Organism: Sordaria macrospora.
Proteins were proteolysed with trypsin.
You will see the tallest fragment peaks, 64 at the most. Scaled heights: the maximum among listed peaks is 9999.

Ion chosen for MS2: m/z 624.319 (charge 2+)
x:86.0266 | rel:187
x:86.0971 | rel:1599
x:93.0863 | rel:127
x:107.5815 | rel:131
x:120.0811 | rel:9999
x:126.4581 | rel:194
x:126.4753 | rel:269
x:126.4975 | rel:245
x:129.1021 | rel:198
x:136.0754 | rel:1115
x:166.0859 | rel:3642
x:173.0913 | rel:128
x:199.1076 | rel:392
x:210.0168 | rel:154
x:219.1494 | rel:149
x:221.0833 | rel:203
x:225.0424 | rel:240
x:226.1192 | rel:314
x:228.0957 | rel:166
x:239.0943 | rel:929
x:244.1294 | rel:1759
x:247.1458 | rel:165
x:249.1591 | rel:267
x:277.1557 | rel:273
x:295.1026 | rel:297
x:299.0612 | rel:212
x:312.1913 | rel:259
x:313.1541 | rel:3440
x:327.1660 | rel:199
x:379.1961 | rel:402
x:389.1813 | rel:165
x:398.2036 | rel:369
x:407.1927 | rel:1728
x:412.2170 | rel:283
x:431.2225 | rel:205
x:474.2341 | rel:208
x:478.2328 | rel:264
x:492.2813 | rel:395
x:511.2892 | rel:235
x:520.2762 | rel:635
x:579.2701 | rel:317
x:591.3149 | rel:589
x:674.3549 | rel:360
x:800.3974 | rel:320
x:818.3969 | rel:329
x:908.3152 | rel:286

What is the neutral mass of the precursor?
Mass (neutral) 1246.623 Da, computed as (m/z − 1.00728) × 2.

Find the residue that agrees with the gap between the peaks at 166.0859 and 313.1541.
For a gap of 147.0682, the match is phenylalanine (F), with residue mass 147.0684.

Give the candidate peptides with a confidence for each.
- SGVYIATGSVFF (near certain)

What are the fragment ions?
120.08: immonium F | 166.09: y(1) | 313.15: y(2) | 244.13: b(3) | 407.19: b(4) | 86.10: immonium L/I | 136.08: immonium Y | 520.28: b(5) | 591.31: b(6) | 379.20: a(4) | 492.28: a(5) | 674.35: b(7)-H2O | 818.40: b(9)-H2O | 226.12: b(3)-H2O | 277.16: internal-YI | 249.16: internal-YI-CO | 389.18: b(4)-H2O | 247.15: internal-VF | 219.15: internal-VF-CO | 173.09: internal-AT

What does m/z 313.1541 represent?
You are looking at y(2) at m/z 313.1541, which corresponds to the last 2 residues (FF), charge 1+.